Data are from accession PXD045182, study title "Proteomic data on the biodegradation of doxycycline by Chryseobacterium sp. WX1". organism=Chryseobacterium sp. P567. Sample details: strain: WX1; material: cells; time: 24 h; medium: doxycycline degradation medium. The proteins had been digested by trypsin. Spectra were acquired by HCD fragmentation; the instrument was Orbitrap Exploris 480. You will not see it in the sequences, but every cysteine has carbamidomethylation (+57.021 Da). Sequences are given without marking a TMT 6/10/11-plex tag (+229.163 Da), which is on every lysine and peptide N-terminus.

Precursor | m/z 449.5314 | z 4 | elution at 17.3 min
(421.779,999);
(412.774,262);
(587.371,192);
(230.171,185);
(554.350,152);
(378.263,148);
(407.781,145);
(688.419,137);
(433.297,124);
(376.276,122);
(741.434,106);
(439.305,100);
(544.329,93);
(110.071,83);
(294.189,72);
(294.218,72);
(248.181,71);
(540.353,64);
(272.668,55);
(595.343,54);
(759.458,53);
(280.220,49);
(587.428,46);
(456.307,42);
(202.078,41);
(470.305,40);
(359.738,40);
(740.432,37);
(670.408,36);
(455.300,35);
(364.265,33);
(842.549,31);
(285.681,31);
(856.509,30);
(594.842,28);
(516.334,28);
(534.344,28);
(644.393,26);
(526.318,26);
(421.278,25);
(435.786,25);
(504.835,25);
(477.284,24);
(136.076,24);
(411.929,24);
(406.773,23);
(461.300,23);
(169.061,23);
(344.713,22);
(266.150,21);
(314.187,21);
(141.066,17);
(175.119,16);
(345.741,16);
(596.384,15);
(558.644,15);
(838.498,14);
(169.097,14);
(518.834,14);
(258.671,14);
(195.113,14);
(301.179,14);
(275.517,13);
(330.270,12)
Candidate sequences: {"KPASPPATAT(-h2o)GK": "75%", "KPASPPAT(-h2o)ATGK": "10%"}
Too few site-determining ions to place the modification firmly.
Precursor neutral mass: 1794.096 Da
Fragment ions for the leading candidate:
141.066 int T(-h2o)G
169.097 int PA
195.113 int PP
230.171 cleaved tag
258.671 y3++
266.150 int PPA
294.189 y4++
294.218 b1++
344.713 y5++
376.276 y1
378.263 b3++
412.774 b4-H2O++
421.779 b4++
433.297 y2
461.300 b5-H2O++
470.305 b5++
477.284 y8++
516.334 y3
518.834 b6++
554.350 b7++
587.371 y4
587.428 b1
670.408 y5-H2O
688.419 y5
759.458 y6
838.498 y7-H2O
842.549 b4
856.509 y7